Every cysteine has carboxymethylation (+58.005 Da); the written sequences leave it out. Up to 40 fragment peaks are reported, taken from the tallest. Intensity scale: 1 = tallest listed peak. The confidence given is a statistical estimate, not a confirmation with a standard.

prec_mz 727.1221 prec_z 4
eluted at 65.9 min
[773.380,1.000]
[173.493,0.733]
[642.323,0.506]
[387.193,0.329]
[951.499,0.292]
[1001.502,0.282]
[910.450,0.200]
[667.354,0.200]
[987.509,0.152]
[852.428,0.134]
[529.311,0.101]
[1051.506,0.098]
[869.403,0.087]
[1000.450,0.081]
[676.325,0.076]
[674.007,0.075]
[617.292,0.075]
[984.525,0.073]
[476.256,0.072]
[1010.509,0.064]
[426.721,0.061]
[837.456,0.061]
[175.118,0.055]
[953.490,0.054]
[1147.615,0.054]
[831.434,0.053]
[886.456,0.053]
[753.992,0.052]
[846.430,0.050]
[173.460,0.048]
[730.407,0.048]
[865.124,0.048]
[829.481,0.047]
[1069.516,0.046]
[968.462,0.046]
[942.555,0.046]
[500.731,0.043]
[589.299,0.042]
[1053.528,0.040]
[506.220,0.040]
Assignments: 175.12 (y1) | 387.19 (y7²⁺) | 426.72 (b8²⁺) | 476.26 (b9²⁺) | 506.22 (y4) | 674.01 (b19³⁺) | 676.33 (y6) | 773.38 (y7) | 852.43 (b8) | 886.46 (y8) | 910.45 (b17²⁺) | 951.50 (b9) | 987.51 (y9) | 1001.50 (b19-H2O²⁺) | 1010.51 (b19²⁺) | 1147.62 (b11)
Candidate: DAQGRPQVVPVKGDENEVTIPGLESDR
Chance of being right: 0.90
Other candidates: none close
Chemical formula: C122H201N37O45 | Precursor error: +0.5 ppm | Matched intensity: 52% | Bond coverage: 10 of 26 | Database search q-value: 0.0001 | Precursor neutral mass: 2904.459 Da | Order taken from the database: D1-V8, P10-V11, K12-E17, G22-L23, E24-D26

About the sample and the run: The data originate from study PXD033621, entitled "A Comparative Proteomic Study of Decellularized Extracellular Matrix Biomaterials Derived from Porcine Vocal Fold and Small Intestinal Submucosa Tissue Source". This sample is of Sus scrofa origin. Sample details: material: small intestinal submucosa; treatment: decellularized (commercial). Protease for the digest: trypsin. Instrument for these spectra: Orbitrap Fusion.